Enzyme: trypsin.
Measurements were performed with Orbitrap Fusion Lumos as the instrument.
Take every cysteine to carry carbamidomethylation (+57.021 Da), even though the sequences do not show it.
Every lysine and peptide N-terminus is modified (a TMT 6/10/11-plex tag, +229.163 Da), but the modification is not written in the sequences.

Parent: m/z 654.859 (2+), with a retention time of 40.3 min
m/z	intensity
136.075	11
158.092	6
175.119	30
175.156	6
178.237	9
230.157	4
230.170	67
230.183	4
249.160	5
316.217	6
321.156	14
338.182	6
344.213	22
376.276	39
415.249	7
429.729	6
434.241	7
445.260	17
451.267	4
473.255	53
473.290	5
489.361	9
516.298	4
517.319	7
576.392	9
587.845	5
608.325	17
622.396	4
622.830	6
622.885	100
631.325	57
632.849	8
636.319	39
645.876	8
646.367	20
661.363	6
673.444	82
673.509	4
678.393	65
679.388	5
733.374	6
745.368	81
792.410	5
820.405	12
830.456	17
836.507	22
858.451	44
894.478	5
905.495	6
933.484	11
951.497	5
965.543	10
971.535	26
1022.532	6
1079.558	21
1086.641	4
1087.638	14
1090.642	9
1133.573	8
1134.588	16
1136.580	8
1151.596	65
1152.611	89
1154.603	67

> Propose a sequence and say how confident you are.
- GGATDNILYR (high)

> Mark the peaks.
| m/z | ion |
|---|---|
| 136.075 | imm(Y) |
| 158.092 | y1-NH3 |
| 175.119 | y1 |
| 230.170 | cleaved tag |
| 316.217 | a2 |
| 321.156 | y2-NH3 |
| 338.182 | y2 |
| 344.213 | b2 |
| 415.249 | b3 |
| 434.241 | y3-NH3 |
| 451.267 | y3 |
| 516.298 | b4 |
| 631.325 | b5 |
| 661.363 | y5-NH3 |
| 678.393 | y5 |
| 745.368 | b6 |
| 830.456 | a7 |
| 858.451 | b7 |
| 971.535 | b8 |
| 1022.532 | y9 |

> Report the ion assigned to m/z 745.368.
The ion at m/z 745.368 is b6, corresponding to the first 6 residues (GGATDN), charge 1+.

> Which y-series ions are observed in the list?
y1, y2, y3, y5 and y9.

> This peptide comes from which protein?
Cytochrome c oxidase subunit 7A1, mitochondrial (SAMD13, A0ABI7ZTB0), residues 84 to 93.